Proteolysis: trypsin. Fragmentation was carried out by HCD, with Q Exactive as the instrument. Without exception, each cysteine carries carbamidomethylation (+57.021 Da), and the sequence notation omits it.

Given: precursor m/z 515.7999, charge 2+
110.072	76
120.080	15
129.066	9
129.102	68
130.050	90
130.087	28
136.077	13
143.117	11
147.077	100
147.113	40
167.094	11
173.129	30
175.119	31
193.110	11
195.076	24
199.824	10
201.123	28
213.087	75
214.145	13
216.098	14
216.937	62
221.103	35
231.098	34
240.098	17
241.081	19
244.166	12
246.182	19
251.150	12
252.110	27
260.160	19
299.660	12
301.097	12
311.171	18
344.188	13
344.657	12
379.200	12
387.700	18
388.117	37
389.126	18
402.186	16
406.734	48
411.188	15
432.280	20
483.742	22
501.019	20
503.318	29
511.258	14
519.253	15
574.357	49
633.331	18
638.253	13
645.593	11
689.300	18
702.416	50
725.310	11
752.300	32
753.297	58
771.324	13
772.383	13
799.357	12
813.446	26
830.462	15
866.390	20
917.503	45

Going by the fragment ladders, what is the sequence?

A precursor at m/z 515.7999 with charge 2+ means a neutral mass of 1029.585 Da.

y series from the C-terminal end, starting value H2O + H+ (19.018):
y1 147.113: +128.095 = K
y2 246.182: +99.069 = V
y ion 432.280: +186.098 = a gap, perhaps W, or S + V
y ion 503.318: +71.038 = A
y ion 574.357: +71.039 = A
y ion 702.416: +128.059 = Q
y ion 830.462: +128.046 = Q
y ion 917.503: +87.041 = S
Spacing between the final y ion and MH+: 113.09 = L/I

Sequence with mass gaps: LSQQAA(186.098 Da)VK. L = Leu or Ile.

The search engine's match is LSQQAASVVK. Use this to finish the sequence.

SV accounts for the 186.098 gap (calc. 186.100).
Its calculated mass is 1029.582 Da, and the precursor gives 1029.585.

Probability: 99%
Annotation:
- 129.102: y1-H2O
- 702.416: y7
- 574.357: y6
- 406.734: y8-H2O++
- 917.503: y9
- 147.113: y1
- 173.129: a2
- 503.318: y5
- 201.123: b2
- 130.087: y1-NH3
- 813.446: y8-NH3
- 432.280: y4
- 246.182: y2
- 311.171: b3-H2O
- 830.462: y8
- 511.258: b5-NH3